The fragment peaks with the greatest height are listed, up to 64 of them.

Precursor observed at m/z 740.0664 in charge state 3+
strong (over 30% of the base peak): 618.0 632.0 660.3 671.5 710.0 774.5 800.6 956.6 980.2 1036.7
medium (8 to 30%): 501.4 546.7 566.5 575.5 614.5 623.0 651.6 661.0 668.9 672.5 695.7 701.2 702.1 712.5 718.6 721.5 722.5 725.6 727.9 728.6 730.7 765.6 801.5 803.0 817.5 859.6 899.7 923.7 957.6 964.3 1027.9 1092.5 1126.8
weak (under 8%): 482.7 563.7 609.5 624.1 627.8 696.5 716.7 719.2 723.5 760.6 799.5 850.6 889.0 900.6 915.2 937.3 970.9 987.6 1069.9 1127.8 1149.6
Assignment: PRTSPYDFQGLGVEGLQILK
ID confidence: 99%
Theoretical neutral mass: 2217.1794 Da | Backbone bonds with an ion: 12 of 19 | Source protein: Protein AroA(G) (aroA, P39912) | Position in protein: 156-175 | Observed mass: 2217.177 Da | Order taken from the database: P1-S4, P5-D7, F8-Q9, Q17-I18
Ion assignments: 501.4 y4, 614.5 y5 +L, 671.5 y6 +G, 800.6 y7 +E, 899.7 y8 +V, 956.6 y9 +G, 1069.9 y10 +L, 1126.8 y11 +G, 889.0 y16(2+), 817.5 b7, 1092.5 b9 +FQ, 1149.6 b10 +G, 575.5 b10(2+), 632.0 b11(2+) +L, 660.3 b12(2+) +G, 710.0 b13(2+) +V, 774.5 b14(2+) +E, 803.0 b15(2+) +G, 859.6 b16(2+) +L, 980.2 b18(2+) +QI, 1036.7 b19(2+) +L, 799.5 b7-H2O, 566.5 b10-H2O(2+), 623.0 b11-H2O(2+), 765.6 b14-H2O(2+), 850.6 b16-H2O(2+), 923.7 b17(2+) or y17-H2O(2+), 672.5 y6 iso1, 801.5 y7 iso1, 900.6 y8 iso1, 957.6 y9 iso1, 1127.8 y11 iso1

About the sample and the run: Sample origin: Bacillus subtilis subsp. subtilis str. 168. The digestion used trypsin. Frag. method: CID. The fragment scans are low resolution (about ±0.5 m/z).